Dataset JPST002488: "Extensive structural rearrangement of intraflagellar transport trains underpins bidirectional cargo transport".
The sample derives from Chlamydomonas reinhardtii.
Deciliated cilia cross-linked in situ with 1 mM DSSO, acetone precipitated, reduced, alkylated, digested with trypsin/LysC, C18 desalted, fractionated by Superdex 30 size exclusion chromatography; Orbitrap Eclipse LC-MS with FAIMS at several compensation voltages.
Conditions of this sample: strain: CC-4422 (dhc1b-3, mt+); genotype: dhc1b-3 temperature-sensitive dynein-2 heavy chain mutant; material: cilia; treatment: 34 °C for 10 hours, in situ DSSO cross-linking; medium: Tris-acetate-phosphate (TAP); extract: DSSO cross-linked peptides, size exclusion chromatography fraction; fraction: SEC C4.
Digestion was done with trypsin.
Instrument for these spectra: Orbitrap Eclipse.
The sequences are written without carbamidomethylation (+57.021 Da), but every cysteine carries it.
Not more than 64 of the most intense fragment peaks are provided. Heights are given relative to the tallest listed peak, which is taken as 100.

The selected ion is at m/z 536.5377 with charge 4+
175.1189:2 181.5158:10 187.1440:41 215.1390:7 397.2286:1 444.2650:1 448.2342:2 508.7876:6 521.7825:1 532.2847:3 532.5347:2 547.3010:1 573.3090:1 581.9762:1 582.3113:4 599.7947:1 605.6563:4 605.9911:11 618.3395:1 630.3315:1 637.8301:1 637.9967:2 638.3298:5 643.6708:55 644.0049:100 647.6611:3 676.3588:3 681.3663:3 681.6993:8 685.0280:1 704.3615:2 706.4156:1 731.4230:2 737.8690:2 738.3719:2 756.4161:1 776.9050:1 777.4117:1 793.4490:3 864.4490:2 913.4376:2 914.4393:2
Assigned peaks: 175.1189 [y1 +R], 448.2342 [y4 +AMA], 547.3010 [y5 +V], 618.3395 [y6 +A], 731.4230 [y7 +I], 444.2650 [y8++ +R], 508.7876 [y9++ +E], 573.3090 [y10++ +E], 637.8301 [y11++ +E], 737.8690 [y13++ +AE], 581.9762 [y15+++ +IR], 605.6563 [y16+++ +A], 643.6708 [y17+++ +N], 681.3663 [y18+++ +L], 215.1390 [b2 +TL], 187.1440 [a2], 532.2847 [precursor-NH3++++], 532.5347 [precursor-NH3++++ iso1], 644.0049 [y17+++ iso1], 738.3719 [y13++ iso1]
Hits:
- TLNAIRAEEEERIAVAMAR (confidence 0.99)
Modifications: none
Error: +0.1 ppm
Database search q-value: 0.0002
Taxon: Chlamydomonas reinhardtii
Neutral mass: 2142.122 Da
Order not fixed by the main ion series: I5-R6, A7-E8, A16-A18